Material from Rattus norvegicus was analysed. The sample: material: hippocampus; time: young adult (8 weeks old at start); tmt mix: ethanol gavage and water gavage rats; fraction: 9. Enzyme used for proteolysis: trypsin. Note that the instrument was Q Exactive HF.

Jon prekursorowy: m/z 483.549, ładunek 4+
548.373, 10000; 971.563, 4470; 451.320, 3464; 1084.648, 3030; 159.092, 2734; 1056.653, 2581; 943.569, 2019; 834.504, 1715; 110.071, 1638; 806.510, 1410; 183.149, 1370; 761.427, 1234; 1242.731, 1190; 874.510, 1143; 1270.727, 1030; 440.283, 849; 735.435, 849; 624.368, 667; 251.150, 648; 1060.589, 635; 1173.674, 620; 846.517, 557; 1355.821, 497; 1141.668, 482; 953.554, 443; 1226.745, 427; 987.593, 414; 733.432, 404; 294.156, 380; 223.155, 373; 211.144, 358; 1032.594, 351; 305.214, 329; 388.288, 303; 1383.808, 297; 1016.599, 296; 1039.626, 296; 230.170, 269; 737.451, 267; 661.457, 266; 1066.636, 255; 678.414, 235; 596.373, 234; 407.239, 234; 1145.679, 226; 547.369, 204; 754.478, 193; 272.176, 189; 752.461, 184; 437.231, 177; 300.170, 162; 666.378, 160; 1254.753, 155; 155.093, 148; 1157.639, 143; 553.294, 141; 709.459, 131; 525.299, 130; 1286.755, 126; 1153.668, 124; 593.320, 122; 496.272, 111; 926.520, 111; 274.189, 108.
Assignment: (tmtpro)-PLYGVHLWLPK(tmtpro)
Confidence: 99%
Not ruled out: none close
Mods: a TMTpro tag on the N-terminus and a TMTpro tag on K11
Monoisotopic mass: 1930.1690 Da
Bond coverage: 8 of 10
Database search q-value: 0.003
Neutral mass: 1930.167 Da
Stretches of unproven order: P1-Y3
Annotation: y2+ = 548.37, b6+ = 971.56, y1+ = 451.32, b7+ = 1084.65, Imm-W = 159.09, a7+ = 1056.65, a6+ = 943.57, b5+ = 834.50, Imm-H = 110.07, a5+ = 806.51, internal-LP-CO = 183.15, a8+ = 1242.73, b8+ = 1270.73, b4+ = 735.44, internal-HL = 251.15, a9+ = 1355.82, b6-H2O+ = 953.55, internal-GVH = 294.16, internal-HL-CO = 223.16, internal-LP = 211.14, intact tag = 305.21, b9+ = 1383.81, y3+ = 661.46, b7-H2O+ = 1066.64, b3+ = 678.41, internal-GVHL = 407.24, internal-LW-CO = 272.18, internal-HLW = 437.23, internal-LW = 300.17